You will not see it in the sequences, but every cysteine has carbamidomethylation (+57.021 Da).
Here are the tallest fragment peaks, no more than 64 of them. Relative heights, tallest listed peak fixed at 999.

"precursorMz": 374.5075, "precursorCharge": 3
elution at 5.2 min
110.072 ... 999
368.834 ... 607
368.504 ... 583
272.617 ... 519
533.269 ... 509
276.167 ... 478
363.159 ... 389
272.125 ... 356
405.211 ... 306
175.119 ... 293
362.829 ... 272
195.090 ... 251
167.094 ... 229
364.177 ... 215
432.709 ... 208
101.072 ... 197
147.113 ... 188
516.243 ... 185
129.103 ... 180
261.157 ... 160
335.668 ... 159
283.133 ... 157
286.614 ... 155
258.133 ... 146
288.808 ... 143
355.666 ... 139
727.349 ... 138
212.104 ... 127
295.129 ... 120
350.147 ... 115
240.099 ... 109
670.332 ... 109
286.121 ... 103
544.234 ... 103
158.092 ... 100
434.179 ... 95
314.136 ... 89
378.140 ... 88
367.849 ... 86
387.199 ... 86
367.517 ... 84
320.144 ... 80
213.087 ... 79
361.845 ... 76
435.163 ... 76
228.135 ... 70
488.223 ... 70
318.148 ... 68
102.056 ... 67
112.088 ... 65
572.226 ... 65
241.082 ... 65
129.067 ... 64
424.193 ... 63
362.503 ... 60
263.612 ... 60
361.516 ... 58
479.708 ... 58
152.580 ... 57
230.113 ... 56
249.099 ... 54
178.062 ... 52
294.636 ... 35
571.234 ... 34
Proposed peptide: QEHGHQETR
Match confidence: firm
PTMs: none
Formula: C44H68N18O17
Theoretical neutral mass: 1120.5010 Da
Mass error: -0.3 ppm
Observed mass: 1120.501 Da
Peaks accounted for:
a1	101.07
immonium E	102.06
immonium H	110.07
immonium R-NH3	112.09
y1-NH3	158.09
HG-CO internal	167.09
y1	175.12
HG internal	195.09
a2	230.11
b2-H2O	240.10
b2-NH3	241.08
y4-H2O^2	258.13
y2	276.17
b5-H2O^2	286.12
b5-NH3^2	286.61
y7^3	288.81
b5^2	295.13
y5^2	335.67
y6-NH3^2	355.67
y6^2	364.18
p-H2O^3	368.50
p-NH3^3	368.83
b3-NH3	378.14
y3-H2O	387.20
y3	405.21
y7-NH3^2	424.19
y7^2	432.71
b4-H2O	434.18
b4-NH3	435.16
y8-H2O^2	488.22
y4-NH3	516.24
y4	533.27
b5-H2O	571.23
b5-NH3	572.23
y5	670.33
y6	727.35

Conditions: The origin of the sample is Homo sapiens. Sample details: material: cell line; strain: IGROV1. Peptides were produced with trypsin as the protease. Fragmentation = HCD.